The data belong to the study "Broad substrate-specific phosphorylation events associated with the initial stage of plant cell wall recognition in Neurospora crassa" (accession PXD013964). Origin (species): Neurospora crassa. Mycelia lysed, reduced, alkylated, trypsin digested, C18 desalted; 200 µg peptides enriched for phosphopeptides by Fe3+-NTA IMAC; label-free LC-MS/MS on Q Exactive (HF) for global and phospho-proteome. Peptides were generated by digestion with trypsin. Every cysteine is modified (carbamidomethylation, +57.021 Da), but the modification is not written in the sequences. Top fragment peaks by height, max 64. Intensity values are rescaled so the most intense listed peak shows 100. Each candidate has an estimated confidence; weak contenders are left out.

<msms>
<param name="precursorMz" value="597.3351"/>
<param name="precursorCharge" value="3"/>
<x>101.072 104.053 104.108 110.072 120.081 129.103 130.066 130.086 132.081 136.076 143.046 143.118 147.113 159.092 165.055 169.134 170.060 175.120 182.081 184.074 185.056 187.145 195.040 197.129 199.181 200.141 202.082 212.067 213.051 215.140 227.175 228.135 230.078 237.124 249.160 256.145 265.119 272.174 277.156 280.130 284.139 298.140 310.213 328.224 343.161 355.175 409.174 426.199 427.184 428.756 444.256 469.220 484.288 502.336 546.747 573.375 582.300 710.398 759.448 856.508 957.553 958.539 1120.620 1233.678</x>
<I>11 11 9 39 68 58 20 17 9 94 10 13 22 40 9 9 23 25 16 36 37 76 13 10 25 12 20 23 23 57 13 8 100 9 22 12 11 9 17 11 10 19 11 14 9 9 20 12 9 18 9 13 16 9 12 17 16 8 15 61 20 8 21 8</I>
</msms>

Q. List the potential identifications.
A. DNITIIYTPWANLKK
Estimated confidence: 99%

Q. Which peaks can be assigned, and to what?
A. b2+ = 230.078 | Y immonium = 136.076 | y7+ = 856.508 | y1-H2O+ = 129.103 | W immonium = 159.092 | b2-H2O+ = 212.067 | b2-NH3+ = 213.051 | y1+ = 147.113 | y9+ = 1120.620 | a2+ = 202.082 | y8+ = 957.553 | y7++ = 428.756 | y5+ = 573.375 | y1-NH3+ = 130.086 | internal PWANL = 582.300 | y6+ = 759.448 | internal ITI = 328.224 | internal PWAN = 469.220 | b4-H2O+ = 426.199 | internal ITI-H2O = 310.213 | b4-NH3+ = 427.184 | internal PWA = 355.175 | b3+ = 343.161 | y4+ = 502.336 | internal PWANLK = 710.398

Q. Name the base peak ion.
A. The signal at m/z 230.078 corresponds to b2+, namely the first 2 residues (DN), charge 1+.

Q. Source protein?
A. Coiled-coil domain-containing protein 25 (NCU06750, Q7SCC7), residues 77 to 91.

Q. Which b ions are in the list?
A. b2 and b3.

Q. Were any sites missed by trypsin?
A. Cleavage was missed after K14, for a total of 1.